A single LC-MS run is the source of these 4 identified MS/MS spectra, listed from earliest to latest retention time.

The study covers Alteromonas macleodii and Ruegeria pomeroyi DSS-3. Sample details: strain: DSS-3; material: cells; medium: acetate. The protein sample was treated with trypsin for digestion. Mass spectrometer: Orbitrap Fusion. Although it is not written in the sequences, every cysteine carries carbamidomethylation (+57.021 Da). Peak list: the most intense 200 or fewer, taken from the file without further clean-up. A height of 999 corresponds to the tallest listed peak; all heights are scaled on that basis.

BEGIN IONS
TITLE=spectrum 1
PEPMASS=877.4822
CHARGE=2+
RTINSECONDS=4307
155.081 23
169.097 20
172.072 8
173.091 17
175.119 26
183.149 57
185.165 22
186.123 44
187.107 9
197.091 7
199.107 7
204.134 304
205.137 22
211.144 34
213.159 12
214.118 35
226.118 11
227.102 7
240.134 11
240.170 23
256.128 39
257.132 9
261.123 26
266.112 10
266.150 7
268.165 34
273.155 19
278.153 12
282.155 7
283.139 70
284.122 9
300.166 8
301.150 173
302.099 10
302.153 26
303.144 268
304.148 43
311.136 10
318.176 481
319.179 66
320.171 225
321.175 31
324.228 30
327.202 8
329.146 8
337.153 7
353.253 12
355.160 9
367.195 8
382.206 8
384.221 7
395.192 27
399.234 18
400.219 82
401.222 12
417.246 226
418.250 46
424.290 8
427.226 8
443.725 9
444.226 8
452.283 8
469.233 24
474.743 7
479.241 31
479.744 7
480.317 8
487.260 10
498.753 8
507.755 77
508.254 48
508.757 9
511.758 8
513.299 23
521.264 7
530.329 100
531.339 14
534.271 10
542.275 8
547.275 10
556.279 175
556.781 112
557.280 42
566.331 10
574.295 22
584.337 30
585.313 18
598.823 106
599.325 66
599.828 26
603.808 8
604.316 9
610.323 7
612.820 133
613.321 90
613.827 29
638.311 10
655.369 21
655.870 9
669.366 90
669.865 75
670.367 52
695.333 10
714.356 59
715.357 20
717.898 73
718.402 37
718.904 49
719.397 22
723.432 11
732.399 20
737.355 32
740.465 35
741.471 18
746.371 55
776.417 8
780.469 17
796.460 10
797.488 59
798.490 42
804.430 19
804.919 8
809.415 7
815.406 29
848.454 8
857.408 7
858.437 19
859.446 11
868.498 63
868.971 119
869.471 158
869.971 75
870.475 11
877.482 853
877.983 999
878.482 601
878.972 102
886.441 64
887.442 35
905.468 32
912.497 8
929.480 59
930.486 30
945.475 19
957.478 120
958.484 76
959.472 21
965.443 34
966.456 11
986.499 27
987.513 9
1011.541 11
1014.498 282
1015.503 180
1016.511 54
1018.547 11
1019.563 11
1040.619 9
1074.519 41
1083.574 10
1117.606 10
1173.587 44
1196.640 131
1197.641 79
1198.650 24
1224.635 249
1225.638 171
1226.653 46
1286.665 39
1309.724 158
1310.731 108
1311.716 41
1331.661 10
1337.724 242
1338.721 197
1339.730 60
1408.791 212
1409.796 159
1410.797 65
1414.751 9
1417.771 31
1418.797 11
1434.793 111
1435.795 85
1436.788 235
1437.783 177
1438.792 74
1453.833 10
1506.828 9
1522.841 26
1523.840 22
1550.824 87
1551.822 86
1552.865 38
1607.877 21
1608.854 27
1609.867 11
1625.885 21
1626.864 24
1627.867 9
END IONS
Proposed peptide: YRPPAETAAGPLLVNGK 99%
Precursor mass error: -1.4 ppm
Cleavages seen: 13 of 16
Taxon: Ruegeria pomeroyi
Residues whose order the peaks leave open: Y1-R2, P3-A5
Matched peaks: 155.081 -> internal GP; 169.097 -> internal PA; 172.072 -> internal NG; 173.091 -> internal TA; 183.149 -> internal PL-CO; 185.165 -> internal LV-CO; 186.123 -> y2-H2O; 187.107 -> y2-NH3; 204.134 -> y2; 205.137 -> y2 M+1; 211.144 -> internal PL; 213.159 -> internal LV; 214.118 -> internal VN; 226.118 -> internal AGP; 266.150 -> internal PPA; 268.165 -> internal GPL; 300.166 -> y3-H2O; 301.150 -> y3-NH3; 302.153 -> y3-NH3 M+1; 303.144 -> b2-NH3; 304.148 -> b2-NH3 M+1; 318.176 -> y3; 319.179 -> y3 M+1; 320.171 -> b2; 321.175 -> b2 M+1; 324.228 -> internal PLL; 327.202 -> internal LVN; 384.221 -> internal LVNG; 395.192 -> internal PPAE; 399.234 -> y4-H2O; 400.219 -> y4-NH3; 401.222 -> y4-NH3 M+1; 417.246 -> y4; 418.250 -> y4 M+1; 443.725 -> b8++; 444.226 -> b8++ M+1; 479.241 -> b9++; 479.744 -> b9++ M+1; 498.753 -> b10-H2O++; 507.755 -> b10++; 508.254 -> b10++ M+1; 508.757 -> b10++ M+2; 513.299 -> y5-NH3; 530.329 -> y5; 547.275 -> b11-H2O++; 556.279 -> b11++; 556.781 -> b11++ M+1; 557.280 -> b11++ M+2; 585.313 -> b5; 612.820 -> b12++; 613.321 -> b12++ M+1; 613.827 -> b12++ M+2; 669.366 -> b13++; 669.865 -> b13++ M+1; 670.367 -> b13++ M+2; 714.356 -> b6; 715.357 -> b6 M+1; 717.898 -> y15++; 718.402 -> y15++ M+1; 718.904 -> y15++ M+2; 723.432 -> y7-NH3; 740.465 -> y7; 741.471 -> y7 M+1; 797.488 -> y8; 798.490 -> y8 M+1; 804.430 -> b16++; 815.406 -> b7; 868.971 -> precursor-NH3++; 869.471 -> precursor-NH3++ M+1; 869.971 -> precursor-NH3++ M+2; 870.475 -> precursor-NH3++ M+3; 877.482 -> precursor++; 877.983 -> precursor++ M+1; 878.482 -> precursor++ M+2; 886.441 -> b8; 887.442 -> b8 M+1; 929.480 -> a9; 930.486 -> a9 M+1; 957.478 -> b9; 958.484 -> b9 M+1; 986.499 -> a10; 1014.498 -> b10; 1015.503 -> b10 M+1; 1016.511 -> b10 M+2; 1196.640 -> a12; 1197.641 -> a12 M+1; 1198.650 -> a12 M+2; 1224.635 -> b12; 1225.638 -> b12 M+1; 1309.724 -> a13; 1310.731 -> a13 M+1; 1337.724 -> b13; 1338.721 -> b13 M+1; 1339.730 -> b13 M+2; 1408.791 -> a14; 1409.796 -> a14 M+1; 1410.797 -> a14 M+2; 1417.771 -> y15-NH3; 1434.793 -> y15; 1435.795 -> y15 M+1; 1436.788 -> b14; 1437.783 -> b14 M+1; 1438.792 -> b14 M+2; 1522.841 -> a15; 1523.840 -> a15 M+1; 1550.824 -> b15; 1551.822 -> b15 M+1

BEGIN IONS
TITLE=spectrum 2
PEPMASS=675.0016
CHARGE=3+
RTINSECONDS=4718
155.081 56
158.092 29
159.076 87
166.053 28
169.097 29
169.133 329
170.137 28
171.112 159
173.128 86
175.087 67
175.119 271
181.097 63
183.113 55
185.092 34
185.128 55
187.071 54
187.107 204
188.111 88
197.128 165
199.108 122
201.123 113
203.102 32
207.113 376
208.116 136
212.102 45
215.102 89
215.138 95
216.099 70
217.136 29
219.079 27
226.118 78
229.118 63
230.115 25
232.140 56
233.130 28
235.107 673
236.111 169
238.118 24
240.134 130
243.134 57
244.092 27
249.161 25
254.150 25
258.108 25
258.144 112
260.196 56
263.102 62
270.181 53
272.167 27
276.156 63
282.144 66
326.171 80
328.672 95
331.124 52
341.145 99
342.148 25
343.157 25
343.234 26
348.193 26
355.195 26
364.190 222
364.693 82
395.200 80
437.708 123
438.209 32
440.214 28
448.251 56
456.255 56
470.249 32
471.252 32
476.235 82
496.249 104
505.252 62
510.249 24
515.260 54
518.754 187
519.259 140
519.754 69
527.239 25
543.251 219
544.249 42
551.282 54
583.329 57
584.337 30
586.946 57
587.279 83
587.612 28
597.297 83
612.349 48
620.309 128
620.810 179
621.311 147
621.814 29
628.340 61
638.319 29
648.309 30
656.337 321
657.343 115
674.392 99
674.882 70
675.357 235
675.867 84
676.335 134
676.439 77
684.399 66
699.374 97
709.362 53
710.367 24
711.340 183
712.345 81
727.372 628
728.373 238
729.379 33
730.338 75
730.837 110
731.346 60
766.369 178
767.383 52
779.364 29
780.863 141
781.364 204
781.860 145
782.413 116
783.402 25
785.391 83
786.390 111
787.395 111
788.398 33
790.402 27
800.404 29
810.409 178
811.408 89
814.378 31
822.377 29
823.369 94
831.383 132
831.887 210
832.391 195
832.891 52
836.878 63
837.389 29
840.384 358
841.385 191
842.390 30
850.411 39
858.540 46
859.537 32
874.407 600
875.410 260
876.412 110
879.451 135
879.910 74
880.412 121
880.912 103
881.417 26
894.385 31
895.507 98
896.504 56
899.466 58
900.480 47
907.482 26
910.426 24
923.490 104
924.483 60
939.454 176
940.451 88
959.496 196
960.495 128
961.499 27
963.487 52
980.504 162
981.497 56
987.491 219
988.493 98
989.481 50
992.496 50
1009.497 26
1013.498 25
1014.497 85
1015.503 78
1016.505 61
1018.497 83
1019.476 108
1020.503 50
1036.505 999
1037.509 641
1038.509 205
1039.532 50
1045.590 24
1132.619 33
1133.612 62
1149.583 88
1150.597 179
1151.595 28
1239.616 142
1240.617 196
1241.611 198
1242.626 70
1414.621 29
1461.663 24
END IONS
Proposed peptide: RGEAELAM[Oxidation]LPVENTTYGR 99%
Precursor mass error: -0.5 ppm
Cleavages seen: 13 of 17
Taxon: Ruegeria pomeroyi
Residues whose order the peaks leave open: R1-E5
Matched peaks: 158.092 -> y1-NH3; 175.119 -> y1; 232.140 -> y2; 258.108 -> internal GEA; 326.171 -> internal PVE; 328.672 -> b6++; 364.190 -> b7++; 364.693 -> b7++ M+1; 395.200 -> y3; 437.708 -> b8++; 438.209 -> b8++ M+1; 440.214 -> internal PVEN; 496.249 -> y4; 510.249 -> y9-NH3++; 515.260 -> a5; 518.754 -> y9++; 519.259 -> y9++ M+1; 543.251 -> b5; 544.249 -> b5 M+1; 597.297 -> y5; 628.340 -> a6; 638.319 -> b6-H2O; 656.337 -> b6; 657.343 -> b6 M+1; 699.374 -> a7; 709.362 -> b7-H2O; 710.367 -> b7-H2O M+1; 711.340 -> y6; 712.345 -> y6 M+1; 727.372 -> b7; 728.373 -> b7 M+1; 729.379 -> b7 M+2; 810.409 -> b8-CH4SO; 811.408 -> b8-CH4SO M+1; 822.377 -> y7-H2O; 840.384 -> y7; 841.385 -> y7 M+1; 842.390 -> y7 M+2; 874.407 -> b8; 875.410 -> b8 M+1; 876.412 -> b8 M+2; 923.490 -> b9-CH4SO; 939.454 -> y8; 940.451 -> y8 M+1; 959.496 -> a9; 960.495 -> a9 M+1; 961.499 -> a9 M+2; 987.491 -> b9; 988.493 -> b9 M+1; 1018.497 -> y9-H2O; 1019.476 -> y9-NH3; 1036.505 -> y9; 1037.509 -> y9 M+1; 1038.509 -> y9 M+2; 1149.583 -> y10
Likely interfering peptide: VTGLTISQEQFK [z=2] - 201.123 -> b2; 258.144 -> b3; 551.282 -> y4; 766.369 -> y6; 879.451 -> y7; 980.504 -> y8

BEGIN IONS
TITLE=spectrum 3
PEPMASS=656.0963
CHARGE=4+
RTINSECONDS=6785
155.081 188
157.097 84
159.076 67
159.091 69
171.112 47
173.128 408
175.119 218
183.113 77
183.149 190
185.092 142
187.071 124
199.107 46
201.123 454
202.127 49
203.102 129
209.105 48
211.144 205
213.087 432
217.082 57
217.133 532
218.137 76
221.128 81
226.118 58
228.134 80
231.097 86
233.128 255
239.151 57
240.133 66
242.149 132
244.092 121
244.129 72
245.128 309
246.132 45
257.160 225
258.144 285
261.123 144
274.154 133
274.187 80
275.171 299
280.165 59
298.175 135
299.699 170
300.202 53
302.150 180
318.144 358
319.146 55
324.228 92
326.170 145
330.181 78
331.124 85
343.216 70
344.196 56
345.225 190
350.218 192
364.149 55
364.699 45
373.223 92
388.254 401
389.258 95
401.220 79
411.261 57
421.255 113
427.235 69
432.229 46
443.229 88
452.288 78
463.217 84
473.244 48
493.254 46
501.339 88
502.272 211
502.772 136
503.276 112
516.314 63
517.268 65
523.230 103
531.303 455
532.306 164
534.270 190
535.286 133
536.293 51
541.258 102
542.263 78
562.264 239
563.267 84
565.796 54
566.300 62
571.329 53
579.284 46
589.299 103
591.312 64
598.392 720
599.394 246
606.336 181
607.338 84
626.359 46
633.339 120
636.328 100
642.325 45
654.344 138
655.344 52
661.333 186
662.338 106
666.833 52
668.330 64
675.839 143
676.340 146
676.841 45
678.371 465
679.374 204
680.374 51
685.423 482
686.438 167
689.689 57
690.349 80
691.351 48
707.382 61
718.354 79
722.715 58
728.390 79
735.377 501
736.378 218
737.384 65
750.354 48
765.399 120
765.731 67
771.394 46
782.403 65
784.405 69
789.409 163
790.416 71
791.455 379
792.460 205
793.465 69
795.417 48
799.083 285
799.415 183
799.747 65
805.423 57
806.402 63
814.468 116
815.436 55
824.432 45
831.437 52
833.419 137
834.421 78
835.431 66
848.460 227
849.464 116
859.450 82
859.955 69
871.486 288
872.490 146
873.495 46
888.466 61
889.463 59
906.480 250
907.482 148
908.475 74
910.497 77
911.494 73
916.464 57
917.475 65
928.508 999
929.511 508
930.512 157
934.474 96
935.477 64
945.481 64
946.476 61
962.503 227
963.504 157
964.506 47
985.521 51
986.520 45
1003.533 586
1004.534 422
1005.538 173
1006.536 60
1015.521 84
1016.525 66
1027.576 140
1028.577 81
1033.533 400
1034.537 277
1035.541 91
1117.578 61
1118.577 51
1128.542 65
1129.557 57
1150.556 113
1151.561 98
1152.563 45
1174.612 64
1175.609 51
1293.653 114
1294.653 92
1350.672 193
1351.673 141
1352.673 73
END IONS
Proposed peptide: VTFDKPTPFPYGPFVGGESPIIQK 99%
Precursor mass error: -0.6 ppm
Cleavages seen: 17 of 23
Taxon: Ruegeria pomeroyi
Residues whose order the peaks leave open: V1-T2, F3-D4, P6-T7, P8-F9, P13-F14, Q23-K24
Matched peaks: 173.128 -> a2; 183.113 -> b2-H2O; 201.123 -> b2; 202.127 -> b2 M+1; 244.092 -> internal GGE; 257.160 -> y2-H2O; 258.144 -> y2-NH3; 275.171 -> y2; 280.165 -> internal SPI-H2O; 298.175 -> internal SPI; 299.699 -> y5++; 300.202 -> y5++ M+1; 302.150 -> internal GPF; 318.144 -> internal PYG; 319.146 -> internal PYG M+1; 324.228 -> internal PII; 330.181 -> b3-H2O; 331.124 -> internal GGES; 343.216 -> y6++; 344.196 -> internal PFV; 364.149 -> internal TFD; 388.254 -> y3; 389.258 -> y3 M+1; 401.220 -> internal GPFV; 411.261 -> internal SPII; 443.229 -> internal PTPF; 452.288 -> internal PIIQ; 463.217 -> b4; 501.339 -> y4; 517.268 -> b9++; 562.264 -> internal PFPYG; 563.267 -> internal PFPYG M+1; 565.796 -> b10++; 566.300 -> b10++ M+1; 591.312 -> b5; 598.392 -> y5; 599.394 -> y5 M+1; 661.333 -> internal PYGPFV; 662.338 -> internal PYGPFV M+1; 666.833 -> b12-H2O++; 675.839 -> b12++; 676.340 -> b12++ M+1; 676.841 -> b12++ M+2; 685.423 -> y6; 789.409 -> b7; 790.416 -> b7 M+1; 814.468 -> y7; 859.450 -> y16-H2O++; 859.955 -> y16-H2O++ M+1; 871.486 -> y8; 872.490 -> y8 M+1; 873.495 -> y8 M+2; 910.497 -> y9-H2O; 911.494 -> y9-H2O M+1; 928.508 -> y9; 929.511 -> y9 M+1; 930.512 -> y9 M+2; 1005.538 -> a9; 1006.536 -> a9 M+1; 1015.521 -> b9-H2O; 1016.525 -> b9-H2O M+1; 1027.576 -> y10; 1028.577 -> y10 M+1; 1033.533 -> b9; 1034.537 -> b9 M+1; 1035.541 -> b9 M+2; 1293.653 -> b11; 1294.653 -> b11 M+1; 1350.672 -> b12; 1351.673 -> b12 M+1; 1352.673 -> b12 M+2

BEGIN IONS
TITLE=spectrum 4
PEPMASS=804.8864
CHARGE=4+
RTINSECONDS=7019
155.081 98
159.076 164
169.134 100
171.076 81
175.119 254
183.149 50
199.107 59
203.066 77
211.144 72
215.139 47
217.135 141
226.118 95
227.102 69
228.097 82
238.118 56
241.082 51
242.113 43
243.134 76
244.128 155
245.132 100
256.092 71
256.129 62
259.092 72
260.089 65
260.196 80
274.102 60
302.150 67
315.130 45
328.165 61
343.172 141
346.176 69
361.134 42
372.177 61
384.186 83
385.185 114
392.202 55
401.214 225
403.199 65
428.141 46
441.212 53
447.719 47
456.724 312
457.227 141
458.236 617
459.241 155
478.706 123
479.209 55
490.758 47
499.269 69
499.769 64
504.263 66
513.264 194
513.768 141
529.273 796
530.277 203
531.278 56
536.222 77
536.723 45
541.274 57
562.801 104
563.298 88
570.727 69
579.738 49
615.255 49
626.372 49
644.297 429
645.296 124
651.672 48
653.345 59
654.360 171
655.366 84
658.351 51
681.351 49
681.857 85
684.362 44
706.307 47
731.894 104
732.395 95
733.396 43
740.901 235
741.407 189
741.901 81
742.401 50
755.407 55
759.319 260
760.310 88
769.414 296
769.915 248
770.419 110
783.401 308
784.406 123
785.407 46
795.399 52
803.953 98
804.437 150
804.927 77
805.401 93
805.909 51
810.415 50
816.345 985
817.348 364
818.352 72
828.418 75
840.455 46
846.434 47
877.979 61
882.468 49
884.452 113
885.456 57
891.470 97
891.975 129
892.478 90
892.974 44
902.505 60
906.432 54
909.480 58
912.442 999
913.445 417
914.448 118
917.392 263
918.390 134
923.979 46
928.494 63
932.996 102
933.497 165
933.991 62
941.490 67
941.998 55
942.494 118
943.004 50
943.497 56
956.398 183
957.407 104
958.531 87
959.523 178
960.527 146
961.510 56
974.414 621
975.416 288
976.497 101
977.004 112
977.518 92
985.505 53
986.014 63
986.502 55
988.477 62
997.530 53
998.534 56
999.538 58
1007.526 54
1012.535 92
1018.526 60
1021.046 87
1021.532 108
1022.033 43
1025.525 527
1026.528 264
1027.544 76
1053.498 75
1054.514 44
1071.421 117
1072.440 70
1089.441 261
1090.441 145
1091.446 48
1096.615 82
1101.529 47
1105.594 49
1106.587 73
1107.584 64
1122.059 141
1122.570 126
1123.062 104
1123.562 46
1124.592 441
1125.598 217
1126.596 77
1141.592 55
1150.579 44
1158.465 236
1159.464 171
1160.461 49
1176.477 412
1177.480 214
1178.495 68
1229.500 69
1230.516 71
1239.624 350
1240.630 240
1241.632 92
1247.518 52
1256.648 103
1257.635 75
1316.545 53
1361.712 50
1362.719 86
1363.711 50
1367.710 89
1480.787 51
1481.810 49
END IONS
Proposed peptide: GERPTLEEIVDKIGPFTSASDGTGDDAGPER 99%
Precursor mass error: -1.7 ppm
Cleavages seen: 24 of 30
Taxon: Ruegeria pomeroyi
Residues whose order the peaks leave open: G1-R3, P4-T5, P15-F16, T17-S18, P29-E30
Matched peaks: 155.081 -> internal GP; 159.076 -> a2; 175.119 -> y1; 199.107 -> internal PT; 203.066 -> internal SD; 215.139 -> internal TL; 226.118 -> internal AGP; 227.102 -> internal PE; 241.082 -> internal EE-H2O; 243.134 -> internal LE; 244.128 -> internal DK; 256.092 -> internal ASD-H2O; 259.092 -> internal EE; 260.089 -> internal SDG; 274.102 -> internal ASD; 302.150 -> internal GPF; 328.165 -> internal PFT-H2O; 343.172 -> b3; 346.176 -> internal PFT; 361.134 -> internal SASD; 372.177 -> internal LEE; 384.186 -> y3-NH3; 392.202 -> b7++; 401.214 -> y3; 403.199 -> internal GPFT; 441.212 -> y4-NH3; 447.719 -> b8-H2O++; 456.724 -> b8++; 457.227 -> internal EIVD; 458.236 -> y4; 459.241 -> y4 M+1; 478.706 -> y10-H2O++; 479.209 -> y10-H2O++ M+1; 504.263 -> b9-H2O++; 513.264 -> b9++; 513.768 -> b9++ M+1; 529.273 -> y5; 530.277 -> y5 M+1; 531.278 -> y5 M+2; 536.222 -> y11-H2O++; 536.723 -> y11-H2O++ M+1; 541.274 -> b5; 562.801 -> b10++; 563.298 -> b10++ M+1; 579.738 -> y12-H2O++; 615.255 -> y13-H2O++; 644.297 -> y6; 645.296 -> y6 M+1; 654.360 -> b6; 655.366 -> b6 M+1; 684.362 -> b12++; 731.894 -> b13-H2O++; 732.395 -> b13-H2O++ M+1; 740.901 -> b13++; 741.407 -> b13++ M+1; 755.407 -> a7; 759.319 -> y7; 769.414 -> b14++; 769.915 -> b14++ M+1; 770.419 -> b14++ M+2; 783.401 -> b7; 784.406 -> b7 M+1; 785.407 -> b7 M+2; 816.345 -> y8; 817.348 -> y8 M+1; 818.352 -> y8 M+2; 882.468 -> b16-H2O++; 884.452 -> a8; 885.456 -> a8 M+1; 891.470 -> b16++; 891.975 -> b16++ M+1; 892.478 -> b16++ M+2; 892.974 -> b16++ M+3; 912.442 -> b8; 913.445 -> b8 M+1; 914.448 -> b8 M+2; 917.392 -> y9; 918.390 -> y9 M+1; 932.996 -> b17-H2O++; 933.497 -> b17-NH3++; 933.991 -> b17-NH3++ M+1; 956.398 -> y10-H2O; 957.407 -> y10-H2O M+1; 974.414 -> y10; 975.416 -> y10 M+1; 976.497 -> b18-H2O++; 977.004 -> b18-H2O++ M+1; 985.505 -> b18++; 986.014 -> b18++ M+1; 997.530 -> a9; 998.534 -> a9 M+1; 999.538 -> a9 M+2; 1007.526 -> b9-H2O; 1025.525 -> b9; 1026.528 -> b9 M+1; 1071.421 -> y11-H2O; 1089.441 -> y11; 1090.441 -> y11 M+1; 1091.446 -> y11 M+2; 1106.587 -> b10-H2O; 1107.584 -> b10-H2O M+1; 1122.059 -> b21++; 1122.570 -> b21++ M+1; 1123.062 -> b21++ M+2; 1123.562 -> b21++ M+3; 1124.592 -> b10; 1125.598 -> b10 M+1; 1126.596 -> b10 M+2; 1150.579 -> b22++; 1158.465 -> y12-H2O; 1159.464 -> y12-H2O M+1; 1160.461 -> y12-H2O M+2; 1176.477 -> y12; 1177.480 -> y12 M+1; 1229.500 -> y13-H2O; 1239.624 -> b11; 1240.630 -> b11 M+1; 1241.632 -> b11 M+2; 1247.518 -> y13; 1316.545 -> y14-H2O; 1367.710 -> b12; 1480.787 -> b13